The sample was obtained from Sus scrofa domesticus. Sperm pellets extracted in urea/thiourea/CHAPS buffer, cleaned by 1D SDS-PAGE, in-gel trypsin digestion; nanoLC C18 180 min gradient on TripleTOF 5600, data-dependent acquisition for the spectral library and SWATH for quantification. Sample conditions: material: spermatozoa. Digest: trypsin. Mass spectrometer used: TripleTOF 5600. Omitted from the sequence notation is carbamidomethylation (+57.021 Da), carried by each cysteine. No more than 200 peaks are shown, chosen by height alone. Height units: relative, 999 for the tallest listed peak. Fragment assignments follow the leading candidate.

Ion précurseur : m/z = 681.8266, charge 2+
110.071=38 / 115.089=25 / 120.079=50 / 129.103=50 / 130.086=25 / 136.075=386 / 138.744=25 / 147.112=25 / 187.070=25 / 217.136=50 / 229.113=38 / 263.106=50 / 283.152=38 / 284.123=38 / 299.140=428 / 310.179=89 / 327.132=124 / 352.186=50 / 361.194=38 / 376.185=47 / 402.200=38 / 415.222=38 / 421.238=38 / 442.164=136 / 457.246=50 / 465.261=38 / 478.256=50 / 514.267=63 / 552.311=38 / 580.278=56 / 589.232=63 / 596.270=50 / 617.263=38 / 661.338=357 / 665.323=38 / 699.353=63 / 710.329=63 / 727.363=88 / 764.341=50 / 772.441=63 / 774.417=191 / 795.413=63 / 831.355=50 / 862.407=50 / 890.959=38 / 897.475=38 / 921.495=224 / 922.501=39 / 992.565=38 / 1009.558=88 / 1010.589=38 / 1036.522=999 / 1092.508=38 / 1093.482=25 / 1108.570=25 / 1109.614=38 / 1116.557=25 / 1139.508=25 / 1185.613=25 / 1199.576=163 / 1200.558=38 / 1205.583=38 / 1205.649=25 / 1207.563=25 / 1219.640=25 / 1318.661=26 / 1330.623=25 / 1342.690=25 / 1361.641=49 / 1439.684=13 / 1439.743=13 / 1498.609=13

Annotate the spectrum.
  1036.522 y8
  299.140 a2
  136.075 Imm-Y
  661.338 y5
  921.495 y7
  774.417 y6
  1199.576 y9
  442.164 b3
  327.132 b2
  310.179 y2
  514.267 y4
  589.232 b4
  120.079 Imm-F
  129.103 y1-H2O
  263.106 internal DF
  457.246 y3
  831.355 b6-H2O
  376.185 internal DFI
  922.501 y7 13C
  130.086 y1-NH3
  147.112 y1

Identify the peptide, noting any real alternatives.
1. YYDFIFGFYK | 0.99

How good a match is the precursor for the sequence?
The mass error is +4.0 ppm, as the calculated m/z is 681.8239.

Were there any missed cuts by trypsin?
No.

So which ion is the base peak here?
mz=1036.522; ion=y8; description=the last 8 residues (DFIFGFYK), charge 1+